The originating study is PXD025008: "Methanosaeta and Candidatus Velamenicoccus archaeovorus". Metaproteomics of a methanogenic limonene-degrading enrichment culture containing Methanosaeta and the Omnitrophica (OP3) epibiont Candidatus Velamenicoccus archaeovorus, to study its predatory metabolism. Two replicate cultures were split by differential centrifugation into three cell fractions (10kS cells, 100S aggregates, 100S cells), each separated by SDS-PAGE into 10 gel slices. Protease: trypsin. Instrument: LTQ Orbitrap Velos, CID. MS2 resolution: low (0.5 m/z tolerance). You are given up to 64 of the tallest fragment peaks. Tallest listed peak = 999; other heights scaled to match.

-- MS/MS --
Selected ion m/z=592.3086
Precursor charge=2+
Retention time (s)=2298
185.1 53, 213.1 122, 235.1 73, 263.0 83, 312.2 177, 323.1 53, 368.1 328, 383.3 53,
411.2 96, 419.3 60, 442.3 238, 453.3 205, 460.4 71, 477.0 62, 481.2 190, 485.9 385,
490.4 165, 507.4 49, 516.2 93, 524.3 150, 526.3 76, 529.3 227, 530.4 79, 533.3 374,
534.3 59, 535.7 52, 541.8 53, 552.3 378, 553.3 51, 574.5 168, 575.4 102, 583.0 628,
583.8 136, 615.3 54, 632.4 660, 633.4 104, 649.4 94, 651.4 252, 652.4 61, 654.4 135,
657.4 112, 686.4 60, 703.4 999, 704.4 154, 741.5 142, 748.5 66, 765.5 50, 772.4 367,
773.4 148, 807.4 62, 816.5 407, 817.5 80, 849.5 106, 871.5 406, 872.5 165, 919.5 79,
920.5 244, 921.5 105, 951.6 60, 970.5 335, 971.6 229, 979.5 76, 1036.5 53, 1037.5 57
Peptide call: FGYLAVNTGNK
P(correct): 0.99
PTMs: none
Elemental formula: C54H82N14O16
Error: -0.6 ppm
Intensity explained: 52%
Cleavages seen: 8 of 10
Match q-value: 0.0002
Observed mass: 1182.603 Da
Identified fragments: 703.4 is y7, 632.4 is y6, 583.0 is prec-H2O 2+, 816.5 is y8, 552.3 is b5, 533.3 is y5, 368.1 is b3, 651.4 is b6, 453.3 is a4, 481.2 is b4, 490.4 is y9 2+, 704.4 is y7 isotope, 524.3 is a5, 849.5 is b8-NH3, 516.2 is y5-NH3, 817.5 is y8 isotope, 979.5 is y9, 748.5 is b7-NH3, 652.4 is b6 isotope, 419.3 is y4, 686.4 is y7-NH3, 1037.5 is b10, 615.3 is y6-NH3, 1036.5 is y10, 553.3 is b5 isotope, 765.5 is b7